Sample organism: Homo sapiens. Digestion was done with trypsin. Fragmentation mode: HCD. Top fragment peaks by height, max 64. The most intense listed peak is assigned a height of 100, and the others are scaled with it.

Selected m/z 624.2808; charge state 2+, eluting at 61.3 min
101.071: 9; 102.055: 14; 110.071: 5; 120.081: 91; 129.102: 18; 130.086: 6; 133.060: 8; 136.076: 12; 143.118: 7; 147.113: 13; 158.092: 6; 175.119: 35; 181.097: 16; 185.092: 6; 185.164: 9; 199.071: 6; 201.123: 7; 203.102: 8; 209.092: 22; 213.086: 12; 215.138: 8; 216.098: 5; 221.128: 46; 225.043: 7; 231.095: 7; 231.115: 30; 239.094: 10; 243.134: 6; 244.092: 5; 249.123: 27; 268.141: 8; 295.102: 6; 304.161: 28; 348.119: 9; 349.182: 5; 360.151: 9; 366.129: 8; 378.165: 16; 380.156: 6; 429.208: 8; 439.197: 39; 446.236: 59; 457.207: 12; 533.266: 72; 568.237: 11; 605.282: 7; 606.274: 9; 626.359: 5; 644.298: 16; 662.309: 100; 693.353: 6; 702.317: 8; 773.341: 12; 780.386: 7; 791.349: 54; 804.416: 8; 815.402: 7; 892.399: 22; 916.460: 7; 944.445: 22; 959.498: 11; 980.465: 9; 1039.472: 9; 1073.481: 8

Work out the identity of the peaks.
y1 +R: 175.12
y3 +SS: 349.18
y4 +P: 446.24
y5 +S: 533.27
y6 +E: 662.31
y7 +E: 791.35
y8 +T: 892.40
y9 +F: 1039.47
b2 +(pyro)-QP: 209.09
b4 +FT: 457.21
y1-NH3: 158.09
y4-NH3: 429.21
y6-H2O: 644.30
y7-H2O: 773.34
b4-H2O: 439.20
b5-H2O: 568.24
a2: 181.10
internal SP: 185.09
internal TE-CO: 203.10
internal TE-H2O: 213.09
internal FT-CO: 221.13
internal TE: 231.10
internal FT: 249.12
internal FTE: 378.17
imm. Q: 101.07
imm. E: 102.06
imm. F: 120.08

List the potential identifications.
{"(pyro)-QPFTEESPSSR": "99%"}

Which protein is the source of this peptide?
Centrosome-associated protein ALMS1 (ALMS1, Q8TCU4), residues 2320 to 2330.